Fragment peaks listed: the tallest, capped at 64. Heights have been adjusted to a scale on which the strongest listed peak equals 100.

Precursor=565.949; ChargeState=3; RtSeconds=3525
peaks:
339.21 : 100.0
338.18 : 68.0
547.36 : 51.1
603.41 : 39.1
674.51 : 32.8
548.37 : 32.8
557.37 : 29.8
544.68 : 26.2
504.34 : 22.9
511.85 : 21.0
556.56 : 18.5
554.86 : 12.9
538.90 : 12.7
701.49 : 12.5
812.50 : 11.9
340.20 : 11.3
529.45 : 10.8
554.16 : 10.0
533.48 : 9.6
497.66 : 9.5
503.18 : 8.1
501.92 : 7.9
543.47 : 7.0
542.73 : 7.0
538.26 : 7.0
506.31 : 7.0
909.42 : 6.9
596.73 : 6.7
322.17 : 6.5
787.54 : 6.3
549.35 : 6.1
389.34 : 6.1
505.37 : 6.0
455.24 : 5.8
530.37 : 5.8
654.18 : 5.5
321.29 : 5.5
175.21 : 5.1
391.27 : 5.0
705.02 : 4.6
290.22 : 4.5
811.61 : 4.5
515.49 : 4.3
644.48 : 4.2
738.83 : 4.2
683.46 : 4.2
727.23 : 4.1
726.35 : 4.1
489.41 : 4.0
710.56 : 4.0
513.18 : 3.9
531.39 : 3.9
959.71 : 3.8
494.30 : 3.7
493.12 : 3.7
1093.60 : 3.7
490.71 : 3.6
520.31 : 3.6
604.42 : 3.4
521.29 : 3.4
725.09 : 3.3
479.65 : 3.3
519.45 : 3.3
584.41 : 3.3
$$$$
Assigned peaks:
175.21: y1 +R
389.34: y3 +TL
504.34: y4 +D
603.41: y5 +V
674.51: y6 +A
338.18: y6++
787.54: y7 +L
644.48: y11++
701.49: y12++ +N
538.26: b4
909.42: b7 +KDQ
455.24: b7++
511.85: b8++ +L
1093.60: b9 +A
547.36: b9++
705.02: b12++ +VDT
520.31: b4-H2O
503.18: b8-H2O++ or b8-NH3++
505.37: y4 isotope
604.42: y5 isotope
Matches:
1) M[Oxidation]FNEKDQLAVDTLR: high, 99%
PTMs: oxidation on M1
Monoisotopic mass: 1694.8298 Da
Cleavages seen: 10 of 13
Residues whose order the peaks leave open: M1-F2, K5-Q7

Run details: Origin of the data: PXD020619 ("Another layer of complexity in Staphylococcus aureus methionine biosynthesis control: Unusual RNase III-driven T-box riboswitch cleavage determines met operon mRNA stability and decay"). The sample analysed here came from Staphylococcus aureus subsp. aureus str. Newman. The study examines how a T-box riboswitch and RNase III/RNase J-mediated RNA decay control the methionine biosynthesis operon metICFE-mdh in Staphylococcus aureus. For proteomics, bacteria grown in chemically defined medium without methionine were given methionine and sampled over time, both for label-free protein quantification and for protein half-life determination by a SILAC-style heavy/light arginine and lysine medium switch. Recorded for this sample: strain: Newman; material: cells; medium: chemically defined medium without methionine; treatment: methionine addition after methionine deprivation; dose: 10 mM methionine; time: 240 min after methionine addition; method: Orbitrap Elite, label-free. The proteins had been digested by trypsin. Frag. method: CID. MS2 resolution: low (0.5 m/z tolerance).